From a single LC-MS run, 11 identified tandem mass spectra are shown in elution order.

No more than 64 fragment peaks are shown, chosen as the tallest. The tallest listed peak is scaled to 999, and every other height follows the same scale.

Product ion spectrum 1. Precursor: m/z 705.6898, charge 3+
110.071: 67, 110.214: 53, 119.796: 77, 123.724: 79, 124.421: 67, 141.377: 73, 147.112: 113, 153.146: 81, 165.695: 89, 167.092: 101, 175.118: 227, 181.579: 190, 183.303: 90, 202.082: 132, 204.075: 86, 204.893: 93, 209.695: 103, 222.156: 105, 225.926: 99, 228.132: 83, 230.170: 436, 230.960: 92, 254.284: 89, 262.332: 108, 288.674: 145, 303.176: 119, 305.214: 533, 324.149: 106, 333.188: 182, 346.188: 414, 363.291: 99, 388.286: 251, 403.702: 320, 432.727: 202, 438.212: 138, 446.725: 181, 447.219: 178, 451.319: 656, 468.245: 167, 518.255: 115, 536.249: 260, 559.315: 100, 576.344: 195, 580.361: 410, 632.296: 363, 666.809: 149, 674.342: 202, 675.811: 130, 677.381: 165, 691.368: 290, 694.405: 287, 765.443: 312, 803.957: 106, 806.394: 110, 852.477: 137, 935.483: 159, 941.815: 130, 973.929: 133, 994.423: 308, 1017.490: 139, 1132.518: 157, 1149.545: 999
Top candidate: [TMTpro]-RDDN[Deamidated]SAANNSANEK[TMTpro]
Probability correct: 99%
Marked peaks: 1149.545 b8 | 451.319 y1 | 305.214 cleaved tag | 346.188 b3++ | 580.361 y2 | 632.296 b9++ | 403.702 b4++ | 765.443 y4 | 691.368 b3 | 694.405 y3 | 674.342 b3-NH3 | 576.344 b2 | 447.219 b5++ | 677.381 y3-NH3 | 1132.518 b8-NH3 | 666.809 b10-H2O++ | 288.674 b2++ | 1017.490 b7-H2O | 438.212 b5-H2O++ | 852.477 y5 | 202.082 internal NS | 675.811 b10++ | 518.255 b7++ | 806.394 b4 | 559.315 b2-NH3

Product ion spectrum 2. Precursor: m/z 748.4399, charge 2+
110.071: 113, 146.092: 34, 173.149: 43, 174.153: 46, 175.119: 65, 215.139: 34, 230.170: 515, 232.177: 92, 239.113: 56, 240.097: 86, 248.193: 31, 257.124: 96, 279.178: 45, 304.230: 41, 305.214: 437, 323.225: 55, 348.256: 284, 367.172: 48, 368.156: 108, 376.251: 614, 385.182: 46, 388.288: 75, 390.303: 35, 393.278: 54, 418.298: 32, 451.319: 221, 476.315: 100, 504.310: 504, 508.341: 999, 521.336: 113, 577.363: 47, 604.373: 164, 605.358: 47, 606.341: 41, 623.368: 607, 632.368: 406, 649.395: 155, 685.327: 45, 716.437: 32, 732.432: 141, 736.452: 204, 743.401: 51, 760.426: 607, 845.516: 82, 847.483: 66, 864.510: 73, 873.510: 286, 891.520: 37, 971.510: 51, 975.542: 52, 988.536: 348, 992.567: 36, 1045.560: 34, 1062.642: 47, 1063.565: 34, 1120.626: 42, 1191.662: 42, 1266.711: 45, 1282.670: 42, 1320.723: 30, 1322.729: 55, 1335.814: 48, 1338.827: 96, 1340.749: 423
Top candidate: [TMTpro]-AQQQLN[Deamidated]GK[TMTpro]
Probability correct: 99%
Marked peaks: 508.341 y2 | 376.251 b1 | 623.368 y3 | 760.426 b4 | 504.310 b2 | 305.214 cleaved tag | 632.368 b3 | 988.536 b6 | 873.510 b5 | 348.256 a1 | 451.319 y1 | 736.452 y4 | 604.373 a3 | 732.432 a4 | 476.315 a2 | 257.124 internal QQ | 845.516 a5 | 864.510 y5 | 847.483 y5-NH3 | 975.542 y6-NH3 | 743.401 b4-NH3 | 971.510 b6-NH3 | 605.358 y3-H2O | 385.182 internal QQQ | 1120.626 y7 | 606.341 y3-NH3 | 992.567 y6 | 1045.560 b7

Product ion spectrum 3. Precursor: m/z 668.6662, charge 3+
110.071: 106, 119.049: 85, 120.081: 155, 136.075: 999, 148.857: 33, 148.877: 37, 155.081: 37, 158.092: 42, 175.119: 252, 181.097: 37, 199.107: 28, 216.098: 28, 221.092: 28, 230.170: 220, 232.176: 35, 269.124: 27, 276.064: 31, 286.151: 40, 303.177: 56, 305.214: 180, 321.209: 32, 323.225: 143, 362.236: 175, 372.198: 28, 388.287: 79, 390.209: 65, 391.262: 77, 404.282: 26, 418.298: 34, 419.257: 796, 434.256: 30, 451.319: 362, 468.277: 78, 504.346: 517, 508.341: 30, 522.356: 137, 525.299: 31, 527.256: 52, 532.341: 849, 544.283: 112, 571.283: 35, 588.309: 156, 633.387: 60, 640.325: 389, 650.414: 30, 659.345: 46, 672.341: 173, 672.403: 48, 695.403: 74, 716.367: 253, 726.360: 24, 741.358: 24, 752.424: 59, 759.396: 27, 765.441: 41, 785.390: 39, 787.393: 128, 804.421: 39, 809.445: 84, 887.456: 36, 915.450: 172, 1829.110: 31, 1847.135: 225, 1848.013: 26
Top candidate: [TMTpro]-YGDFQYC[Carbamidomethyl]DQAK[TMTpro] picked at isotope +1
Probability correct: 99%
Marked peaks: 136.075 immonium Y | 504.346 y2-H2O | 640.325 b3 | 451.319 y1 | 305.214 cleaved tag | 915.450 b5 | 120.081 immonium F | 522.356 y2 | 787.393 b4 | 468.277 b1 | 633.387 y3-NH3 | 765.441 y4 | 887.456 a5 | 525.299 b2 | 650.414 y3 | 759.396 a4

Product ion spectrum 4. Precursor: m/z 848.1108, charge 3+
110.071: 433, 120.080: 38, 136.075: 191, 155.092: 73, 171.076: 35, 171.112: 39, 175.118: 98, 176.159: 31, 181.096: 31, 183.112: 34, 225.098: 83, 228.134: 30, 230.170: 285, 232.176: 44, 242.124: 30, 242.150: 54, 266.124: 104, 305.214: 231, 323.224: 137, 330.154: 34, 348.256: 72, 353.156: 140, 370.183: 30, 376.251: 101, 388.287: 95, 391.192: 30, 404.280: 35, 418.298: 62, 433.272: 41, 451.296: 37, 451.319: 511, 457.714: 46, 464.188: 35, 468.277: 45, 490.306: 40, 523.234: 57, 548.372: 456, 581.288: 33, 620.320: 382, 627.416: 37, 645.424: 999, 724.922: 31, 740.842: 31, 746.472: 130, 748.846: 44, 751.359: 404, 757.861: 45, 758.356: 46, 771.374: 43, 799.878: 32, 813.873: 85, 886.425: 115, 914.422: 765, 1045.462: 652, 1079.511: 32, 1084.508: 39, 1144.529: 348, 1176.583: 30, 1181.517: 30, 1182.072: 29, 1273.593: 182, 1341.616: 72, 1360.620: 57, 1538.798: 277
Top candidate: [TMTpro]-AEDMYMVQSHQVATPPK[TMTpro] picked at isotope +2
Probability correct: 99%
Marked peaks: 645.424 y3 | 914.422 b5 | 1045.462 b6 | 451.319 y1 | 548.372 y2 | 110.071 immonium H | 751.359 b4 | 620.320 b3 | 1144.529 b7 | 305.214 cleaved tag | 136.075 immonium Y | 353.156 internal QSH | 746.472 y4 | 886.425 a5 | 266.124 internal HQ | 376.251 b1 | 225.098 internal SH | 1341.616 b9-H2O | 348.256 a1 | 748.846 b10++ | 171.112 internal VA | 627.416 y3-H2O | 228.134 internal VQ

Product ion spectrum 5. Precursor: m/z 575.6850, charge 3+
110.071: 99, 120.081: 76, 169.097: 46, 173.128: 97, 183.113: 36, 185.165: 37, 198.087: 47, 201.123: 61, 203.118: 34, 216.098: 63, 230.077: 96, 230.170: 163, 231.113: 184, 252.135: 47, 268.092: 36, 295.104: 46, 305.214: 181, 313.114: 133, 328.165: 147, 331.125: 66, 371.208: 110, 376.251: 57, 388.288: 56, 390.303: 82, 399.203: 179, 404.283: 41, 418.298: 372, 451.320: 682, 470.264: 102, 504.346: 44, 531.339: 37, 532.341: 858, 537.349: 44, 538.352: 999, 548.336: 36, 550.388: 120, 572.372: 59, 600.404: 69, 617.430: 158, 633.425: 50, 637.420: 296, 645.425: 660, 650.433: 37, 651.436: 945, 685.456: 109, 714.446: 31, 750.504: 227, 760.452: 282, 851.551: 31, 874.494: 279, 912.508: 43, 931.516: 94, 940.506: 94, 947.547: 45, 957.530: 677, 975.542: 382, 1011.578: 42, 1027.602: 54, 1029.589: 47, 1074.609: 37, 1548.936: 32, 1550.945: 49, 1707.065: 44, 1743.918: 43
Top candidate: [TMTpro]-LNLN[Deamidated]NTVLSK[TMTpro]
Probability correct: 98%
Marked peaks: 538.352 y2 | 651.436 y3 | 532.341 b2 | 451.320 y1 | 957.530 b6-H2O | 645.425 b3 | 975.542 b6 | 418.298 b1 | 760.452 b4 | 874.494 b5 | 750.504 y4 | 305.214 cleaved tag | 617.430 a3 | 313.114 internal N[Deamidated]NT-H2O | 173.128 internal TV-CO | 230.077 internal N[Deamidated]N | 390.303 a1 | 331.125 internal N[Deamidated]NT | 216.098 internal NT | 201.123 internal TV | 633.425 y3-H2O | 198.087 internal NT-H2O | 947.547 a6 | 504.346 a2 | 1074.609 b7 | 183.113 internal TV-H2O | 851.551 y5

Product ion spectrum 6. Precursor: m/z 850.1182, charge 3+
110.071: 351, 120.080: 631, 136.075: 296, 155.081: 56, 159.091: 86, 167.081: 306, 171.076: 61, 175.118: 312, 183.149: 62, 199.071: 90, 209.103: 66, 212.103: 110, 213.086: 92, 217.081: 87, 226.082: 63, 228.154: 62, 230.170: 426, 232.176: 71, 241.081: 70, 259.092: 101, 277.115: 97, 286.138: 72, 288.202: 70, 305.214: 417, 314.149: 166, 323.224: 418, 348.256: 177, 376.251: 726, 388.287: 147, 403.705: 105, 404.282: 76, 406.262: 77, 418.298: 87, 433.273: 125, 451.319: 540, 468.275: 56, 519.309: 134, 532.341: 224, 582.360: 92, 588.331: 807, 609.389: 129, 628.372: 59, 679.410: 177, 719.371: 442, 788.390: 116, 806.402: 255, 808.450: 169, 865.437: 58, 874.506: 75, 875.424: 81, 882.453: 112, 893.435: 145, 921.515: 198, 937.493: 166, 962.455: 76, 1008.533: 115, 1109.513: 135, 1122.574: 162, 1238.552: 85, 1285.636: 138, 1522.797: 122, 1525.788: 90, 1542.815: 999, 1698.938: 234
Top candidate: [TMTpro]-QVFEEANYEVIPNQMK[TMTpro] picked at isotope +1
Probability correct: 99%
Marked peaks: 120.080 immonium F | 451.319 y1 | 305.214 cleaved tag | 136.075 immonium Y | 532.341 b2 | 921.515 y5 | 679.410 b3 | 808.450 b4 | 937.493 b5 | 1122.574 b7 | 1285.636 b8 | 433.273 b1 | 1522.797 y10-NH3 | 1008.533 b6 | 582.360 y2

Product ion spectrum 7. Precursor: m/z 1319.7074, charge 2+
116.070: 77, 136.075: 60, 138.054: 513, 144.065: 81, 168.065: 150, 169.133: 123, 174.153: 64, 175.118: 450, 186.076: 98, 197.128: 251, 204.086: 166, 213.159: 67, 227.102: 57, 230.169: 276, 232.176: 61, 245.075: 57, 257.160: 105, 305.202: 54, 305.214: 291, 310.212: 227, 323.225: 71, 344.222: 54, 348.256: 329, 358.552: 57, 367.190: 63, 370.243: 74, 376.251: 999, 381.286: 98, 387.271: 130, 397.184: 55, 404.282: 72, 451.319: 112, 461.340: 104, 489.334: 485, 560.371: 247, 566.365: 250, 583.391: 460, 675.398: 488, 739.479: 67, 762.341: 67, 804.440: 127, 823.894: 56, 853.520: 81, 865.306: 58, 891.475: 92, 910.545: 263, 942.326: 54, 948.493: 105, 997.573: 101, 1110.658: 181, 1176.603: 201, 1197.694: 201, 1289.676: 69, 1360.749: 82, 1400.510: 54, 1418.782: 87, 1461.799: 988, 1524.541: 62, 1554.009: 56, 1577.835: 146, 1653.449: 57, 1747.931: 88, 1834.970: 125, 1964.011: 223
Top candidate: [TMTpro]-ALADESGLDTYSLSGGGGVPVLVR picked at isotope +1
Probability correct: 99%
Marked peaks: 376.251 b1 | 1461.799 y15 | 675.398 b4 | 489.334 b2 | 583.391 y5 | 175.118 y1 | 348.256 a1 | 305.214 cleaved tag | 910.545 y10 | 197.128 internal VP | 566.365 y5-NH3 | 560.371 b3 | 310.212 internal PVL | 1176.603 b9 | 1197.694 y13 | 1110.658 y12 | 387.271 y3 | 804.440 b5 | 169.133 internal VP-CO | 948.493 b7 | 257.160 y2-NH3 | 461.340 a2 | 997.573 y11 | 891.475 b6 | 1360.749 y14 | 853.520 y9 | 370.243 y3-NH3 | 739.479 y7 | 213.159 internal VL | 136.075 immonium Y | 245.075 internal DE

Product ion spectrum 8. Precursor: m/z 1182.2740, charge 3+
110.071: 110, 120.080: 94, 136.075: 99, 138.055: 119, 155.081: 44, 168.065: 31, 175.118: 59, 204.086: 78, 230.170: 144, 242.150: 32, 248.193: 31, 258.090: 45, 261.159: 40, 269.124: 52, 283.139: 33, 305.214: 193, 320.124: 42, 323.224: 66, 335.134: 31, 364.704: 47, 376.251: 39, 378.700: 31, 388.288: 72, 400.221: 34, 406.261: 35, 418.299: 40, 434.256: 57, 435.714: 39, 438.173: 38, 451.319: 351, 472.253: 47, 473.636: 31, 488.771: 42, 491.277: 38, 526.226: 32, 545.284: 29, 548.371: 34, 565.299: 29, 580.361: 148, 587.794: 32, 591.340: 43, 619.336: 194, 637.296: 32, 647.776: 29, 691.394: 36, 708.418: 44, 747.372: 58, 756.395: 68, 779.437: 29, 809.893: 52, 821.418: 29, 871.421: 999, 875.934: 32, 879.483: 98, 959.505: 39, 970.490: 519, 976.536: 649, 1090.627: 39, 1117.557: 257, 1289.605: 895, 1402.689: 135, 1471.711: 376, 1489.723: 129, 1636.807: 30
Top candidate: [TMTpro]-EGQHDVFGDISFLQGNYELLPGNQEK[TMTpro] picked at isotope +2
Probability correct: 98%
Marked peaks: 871.421 b5 | 1289.605 b9 | 976.536 y6 | 970.490 b6 | 1471.711 b11-H2O | 451.319 y1 | 1117.557 b7 | 619.336 b3 | 305.214 cleaved tag | 580.361 y2 | 1402.689 b10 | 1489.723 b11 | 110.071 immonium H | 136.075 immonium Y | 879.483 y5 | 120.080 immonium F | 756.395 b4 | 434.256 b1 | 809.893 b12-H2O++ | 269.124 internal PGN | 155.081 internal PG | 708.418 y3 | 591.340 a3 | 488.771 y6++ | 320.124 internal FGD | 261.159 internal FL | 959.505 y6-NH3 | 438.173 internal GQHD | 491.277 b2 | 691.394 y3-NH3 | 406.261 a1 | 242.150 internal LQ | 526.226 internal PGNQE | 587.794 b8++ | 335.134 internal GNY | 378.700 b4++

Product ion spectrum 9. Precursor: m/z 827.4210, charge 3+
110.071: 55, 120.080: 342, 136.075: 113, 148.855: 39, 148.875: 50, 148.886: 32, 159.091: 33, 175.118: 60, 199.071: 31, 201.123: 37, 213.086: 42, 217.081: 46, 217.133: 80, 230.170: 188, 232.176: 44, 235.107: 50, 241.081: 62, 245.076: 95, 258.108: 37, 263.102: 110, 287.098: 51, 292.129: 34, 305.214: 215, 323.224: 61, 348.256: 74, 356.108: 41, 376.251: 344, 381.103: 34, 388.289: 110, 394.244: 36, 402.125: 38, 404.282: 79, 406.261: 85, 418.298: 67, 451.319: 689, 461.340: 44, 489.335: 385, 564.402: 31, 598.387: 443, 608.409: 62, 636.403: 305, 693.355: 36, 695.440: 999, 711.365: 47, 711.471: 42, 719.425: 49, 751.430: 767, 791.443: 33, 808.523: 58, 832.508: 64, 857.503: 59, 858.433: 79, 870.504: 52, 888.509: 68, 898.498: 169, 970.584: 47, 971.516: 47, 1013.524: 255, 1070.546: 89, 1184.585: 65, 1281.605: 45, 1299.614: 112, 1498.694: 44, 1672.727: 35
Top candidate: [TMTpro]-ALFDFN[Deamidated]GNDEEDLPFK[TMTpro]
Probability correct: 99%
Marked peaks: 695.440 y3 | 751.430 b4 | 451.319 y1 | 598.387 y2 | 489.335 b2 | 376.251 b1 | 120.080 immonium F | 636.403 b3 | 1013.524 b6 | 305.214 cleaved tag | 898.498 b5 | 1299.614 b9 | 263.102 internal FD | 245.076 internal DE | 1070.546 b7 | 348.256 a1 | 1184.585 b8 | 608.409 a3 | 808.523 y4 | 870.504 a5 | 287.098 internal N[Deamidated]GN | 235.107 internal FD-CO | 217.081 internal DE-CO | 1281.605 b9-H2O | 461.340 a2 | 402.125 internal N[Deamidated]GND | 1672.727 b12

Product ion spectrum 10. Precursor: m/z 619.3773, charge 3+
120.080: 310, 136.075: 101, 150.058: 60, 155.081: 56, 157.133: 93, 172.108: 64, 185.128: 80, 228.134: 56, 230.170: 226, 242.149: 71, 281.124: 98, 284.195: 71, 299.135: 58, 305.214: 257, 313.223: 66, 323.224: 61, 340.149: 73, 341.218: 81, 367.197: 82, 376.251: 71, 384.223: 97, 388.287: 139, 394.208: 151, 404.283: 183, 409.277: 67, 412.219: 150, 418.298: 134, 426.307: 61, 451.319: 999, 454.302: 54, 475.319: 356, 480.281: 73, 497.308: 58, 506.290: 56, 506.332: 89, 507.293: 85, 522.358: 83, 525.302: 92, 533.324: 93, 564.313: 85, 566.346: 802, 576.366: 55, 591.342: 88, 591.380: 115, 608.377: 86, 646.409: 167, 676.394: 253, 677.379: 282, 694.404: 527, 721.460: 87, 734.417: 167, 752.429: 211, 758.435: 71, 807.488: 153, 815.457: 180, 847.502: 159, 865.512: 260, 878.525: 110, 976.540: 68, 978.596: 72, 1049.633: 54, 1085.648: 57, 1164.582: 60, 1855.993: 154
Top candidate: SGPGLIGLGIIALQDK[TMTpro]
Probability correct: 99%
Marked peaks: 451.319 y1 | 566.346 y2 | 694.404 y3 | 677.379 y3-NH3 | 865.512 b10 | 305.214 cleaved tag | 676.394 y3-H2O | 752.429 b9 | 734.417 b9-H2O | 847.502 b10-H2O | 807.488 y4 | 394.208 b5-H2O | 412.219 b5 | 878.525 y5 | 281.124 b4-H2O | 384.223 a5 | 157.133 internal IA-CO | 525.302 b6 | 507.293 b6-H2O | 564.313 b7-H2O | 341.218 internal GLIG | 185.128 internal IA | 978.596 b11 | 284.195 internal GLI | 242.149 internal LQ | 299.135 b4 | 497.308 a6 | 228.134 internal GLG | 155.081 internal GP | 1049.633 b12

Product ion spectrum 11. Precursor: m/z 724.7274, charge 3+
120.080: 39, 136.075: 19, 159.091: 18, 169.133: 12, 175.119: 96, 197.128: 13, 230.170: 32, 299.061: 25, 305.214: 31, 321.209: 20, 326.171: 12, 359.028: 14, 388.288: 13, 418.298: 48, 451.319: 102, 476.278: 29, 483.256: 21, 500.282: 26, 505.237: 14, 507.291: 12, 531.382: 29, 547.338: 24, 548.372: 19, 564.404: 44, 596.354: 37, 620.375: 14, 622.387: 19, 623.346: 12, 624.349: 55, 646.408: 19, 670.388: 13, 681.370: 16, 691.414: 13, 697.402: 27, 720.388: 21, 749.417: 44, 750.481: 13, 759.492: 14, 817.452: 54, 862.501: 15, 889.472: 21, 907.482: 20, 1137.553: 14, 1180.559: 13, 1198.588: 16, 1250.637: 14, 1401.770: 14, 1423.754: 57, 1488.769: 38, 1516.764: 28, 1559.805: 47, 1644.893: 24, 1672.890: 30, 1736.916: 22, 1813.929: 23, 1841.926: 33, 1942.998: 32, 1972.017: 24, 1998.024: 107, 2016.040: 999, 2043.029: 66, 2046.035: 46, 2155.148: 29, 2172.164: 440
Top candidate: [TMTpro]-MALELLTQEFGIPVER + a sodium ion in place of a proton (+21.982 Da) (site open)
Probability correct: 90%
Marked peaks: 2172.164 parent | 175.119 y1 | 1423.754 y12 | 817.452 y7 | 1559.805 b11 | 749.417 b4 | 120.080 immonium F | 305.214 cleaved tag | 1672.890 b12 | 500.282 y4 | 1644.893 a12 | 1736.916 y15 | 483.256 y4-NH3 | 862.501 b5 | 620.375 b3 | 670.388 y6 | 1180.559 y10-NH3 | 507.291 b2

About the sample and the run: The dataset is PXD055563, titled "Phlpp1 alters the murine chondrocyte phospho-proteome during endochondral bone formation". The sample is from Mus musculus. Sample details: material: chondrocytes; extract: total protein (unenriched); fraction: 01. Digestion was done with trypsin. Which instrument? Orbitrap Fusion Lumos.